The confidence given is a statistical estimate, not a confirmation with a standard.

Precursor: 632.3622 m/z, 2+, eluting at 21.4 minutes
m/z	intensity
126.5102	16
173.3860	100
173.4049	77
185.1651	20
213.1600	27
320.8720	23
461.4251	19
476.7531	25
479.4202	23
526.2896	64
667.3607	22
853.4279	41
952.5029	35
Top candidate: LVVVADHQVAGR - strong, 90%
Formula: C55H94N18O16
Error: +0.3 ppm
Matched intensity: 48%
Cleavages seen: 4 of 11
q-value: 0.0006
From protein: biotin--[biotin carboxyl-carrier protein] ligase (birA, A0A0D8FXV8)
Location: 34-45
Protein's organism: Ferrimicrobium acidiphilum
Matched peaks:
526.2896: y10++
853.4279: y8
952.5029: y9
213.1600: b2
476.7531: y9++
667.3607: y6
185.1651: a2

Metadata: Sample organism: Ferrimicrobium acidiphilum DSM 19497. Conditions of this sample: run type: fraction series; strain: DSM 19497; material: cells; fraction: basic reverse phase fraction 08. Digest: trypsin. Spectra were acquired by HCD fragmentation; the instrument was Orbitrap Fusion.